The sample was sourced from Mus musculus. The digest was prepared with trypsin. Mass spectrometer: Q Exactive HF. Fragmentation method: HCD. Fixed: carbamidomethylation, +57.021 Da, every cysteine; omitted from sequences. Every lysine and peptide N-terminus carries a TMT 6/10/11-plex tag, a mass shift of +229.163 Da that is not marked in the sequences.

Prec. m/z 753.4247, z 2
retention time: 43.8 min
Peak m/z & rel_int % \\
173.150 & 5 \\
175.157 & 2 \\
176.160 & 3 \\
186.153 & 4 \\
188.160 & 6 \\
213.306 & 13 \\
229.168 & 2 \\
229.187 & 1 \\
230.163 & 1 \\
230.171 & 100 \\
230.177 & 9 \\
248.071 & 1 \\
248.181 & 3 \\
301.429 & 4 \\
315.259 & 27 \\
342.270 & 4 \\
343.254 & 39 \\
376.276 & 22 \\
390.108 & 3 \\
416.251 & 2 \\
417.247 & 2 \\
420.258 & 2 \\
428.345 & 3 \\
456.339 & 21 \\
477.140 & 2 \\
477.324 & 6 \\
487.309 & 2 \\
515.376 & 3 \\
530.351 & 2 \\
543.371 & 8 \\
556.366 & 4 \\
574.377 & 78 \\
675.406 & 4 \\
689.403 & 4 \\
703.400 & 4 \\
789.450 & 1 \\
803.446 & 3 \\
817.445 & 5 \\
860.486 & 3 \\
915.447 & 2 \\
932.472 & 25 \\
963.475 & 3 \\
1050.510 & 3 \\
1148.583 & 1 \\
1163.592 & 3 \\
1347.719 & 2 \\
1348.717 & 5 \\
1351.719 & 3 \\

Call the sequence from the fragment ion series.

Converting the precursor at m/z 753.4247 (2+) to neutral mass gives 1504.835 Da.

y series, read from the C-terminus, starting from water plus a proton (19.018):
y1 376.276: +357.258 = K(+229.16)
y2 477.324: +101.048 = T
y3 574.377: +97.053 = P
y4 689.403: +115.026 = D
y5 803.446: +114.043 = N
y6 963.475: +160.029 = C(+57.02)
y7 1050.510: +87.035 = S
y8 1163.592: +113.082 = L/I
Between the last y ion and the whole peptide (MH+): 342.25 = L/I with the terminal +229.16

The b ions, taken from the N-terminus, build up from a proton (1.007):
b1 343.254: +342.247 = L/I with the terminal +229.16
b2 456.339: +113.085 = L/I
b3 543.371: +87.032 = S
b4 703.400: +160.029 = C(+57.02)
b5 817.445: +114.045 = N
b6 932.472: +115.027 = D
Difference between MH+ less water and the last b ion: 555.36 = a gap, not read here

The matching sequence is ILSCNDPTK, which has a calculated mass of 1504.833 Da. The ladders do not distinguish L from I.

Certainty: 99%
Labelled peaks:
230.171,whole tag
248.071,int. SC
315.259,a1
343.254,b1
376.276,y1
390.108,int. CND
428.345,a2
456.339,b2
477.140,int. SCND
477.324,y2
515.376,a3
543.371,b3
556.366,y3-H2O
574.377,y3
675.406,a4
689.403,y4
703.400,b4
789.450,a5
803.446,y5
817.445,b5
915.447,b6-NH3
932.472,b6
963.475,y6
1050.510,y7
1163.592,y8